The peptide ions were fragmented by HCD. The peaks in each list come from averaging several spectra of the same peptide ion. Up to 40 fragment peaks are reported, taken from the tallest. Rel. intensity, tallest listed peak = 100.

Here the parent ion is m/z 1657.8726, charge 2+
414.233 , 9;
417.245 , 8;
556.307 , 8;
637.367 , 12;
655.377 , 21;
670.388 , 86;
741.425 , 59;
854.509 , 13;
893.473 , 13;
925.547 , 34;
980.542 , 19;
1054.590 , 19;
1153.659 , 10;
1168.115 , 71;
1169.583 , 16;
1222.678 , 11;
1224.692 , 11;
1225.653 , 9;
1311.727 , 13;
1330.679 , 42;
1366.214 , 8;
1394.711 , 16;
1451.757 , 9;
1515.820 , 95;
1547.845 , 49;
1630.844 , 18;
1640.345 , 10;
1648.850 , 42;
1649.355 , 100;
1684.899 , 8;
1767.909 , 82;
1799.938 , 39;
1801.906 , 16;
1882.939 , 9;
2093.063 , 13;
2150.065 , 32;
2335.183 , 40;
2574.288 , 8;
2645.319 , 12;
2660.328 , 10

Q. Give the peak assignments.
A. 417.245 -> y3 +IER, 670.388 -> y6 +PGV, 741.425 -> y7 +A, 854.509 -> y8 +I, 925.547 -> y9 +A, 1054.590 -> y10 +E, 1153.659 -> y11 +V, 1224.692 -> y12 +A, 1311.727 -> y13 +S, 1515.820 -> y15 +GF, 1630.844 -> y16 +D, 1767.909 -> y17 +H, 1882.939 -> y18 +D, 2093.063 -> y20 +PL, 2150.065 -> y21 +G, 2335.183 -> y23 +GK, 1168.115 -> y23^2+, 1330.679 -> y26^2+ +PID, 1366.214 -> y27^2+ +A, 1394.711 -> y28^2+ +G, 414.233 -> b4, 655.377 -> b7 +LGA, 980.542 -> b10 +PID, 1222.678 -> b13 +GKG, 1547.845 -> b16 +PLD, 1684.899 -> b17 +H, 1799.938 -> b18 +D, 2574.288 -> b26, 556.307 -> y5-NH3, 637.367 -> b7-H2O, 1648.850 -> precursor-H2O^2+, 1649.355 -> precursor-NH3^2+

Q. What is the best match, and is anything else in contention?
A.
- VVNTLGAPIDGKGPLDHDGFSAVEAIAPGVIER | 99%

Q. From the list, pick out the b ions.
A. b4, b7, b10, b13, b16, b17, b18 and b26.

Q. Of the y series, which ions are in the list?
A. y3, y6, y7, y8, y9, y10, y11, y12, y13, y15, y16, y17, y18, y20, y21, y23, y26, y27 and y28.